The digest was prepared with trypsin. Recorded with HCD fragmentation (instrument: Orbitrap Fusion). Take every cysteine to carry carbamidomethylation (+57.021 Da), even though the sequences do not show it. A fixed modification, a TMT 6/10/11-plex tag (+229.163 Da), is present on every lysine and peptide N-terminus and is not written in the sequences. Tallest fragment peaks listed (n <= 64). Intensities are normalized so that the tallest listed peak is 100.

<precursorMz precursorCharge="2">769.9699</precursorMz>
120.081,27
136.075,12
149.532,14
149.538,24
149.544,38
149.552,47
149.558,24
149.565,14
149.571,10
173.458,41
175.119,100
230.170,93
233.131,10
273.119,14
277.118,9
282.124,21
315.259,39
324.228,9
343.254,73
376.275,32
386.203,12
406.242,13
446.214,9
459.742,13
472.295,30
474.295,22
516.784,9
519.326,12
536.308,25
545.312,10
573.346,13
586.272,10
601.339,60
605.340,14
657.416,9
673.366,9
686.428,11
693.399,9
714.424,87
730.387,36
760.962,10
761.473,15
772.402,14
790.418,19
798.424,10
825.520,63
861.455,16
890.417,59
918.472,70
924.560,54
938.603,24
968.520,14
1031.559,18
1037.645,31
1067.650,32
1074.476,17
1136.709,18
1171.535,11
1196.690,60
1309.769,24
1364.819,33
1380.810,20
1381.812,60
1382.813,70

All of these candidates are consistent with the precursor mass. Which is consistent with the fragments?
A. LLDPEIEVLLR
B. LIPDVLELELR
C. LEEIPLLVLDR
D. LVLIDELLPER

LEEIPLLVLDR, option C.

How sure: 99%
Ion assignments:
* 175.119 = y1
* 230.170 = tag ion
* 714.424 = b4
* 343.254 = b1
* 825.520 = y7
* 601.339 = b3
* 1196.690 = y10
* 924.560 = b6
* 315.259 = a1
* 1364.819 = b10
* 1067.650 = y9
* 1037.645 = b7
* 472.295 = b2
* 938.603 = y8
* 1136.709 = b8
* 273.119 = y2-NH3
* 573.346 = a3
* 386.203 = y3-NH3
* 686.428 = a4
* 760.962 = prec-H2O++
* 324.228 = IPL internal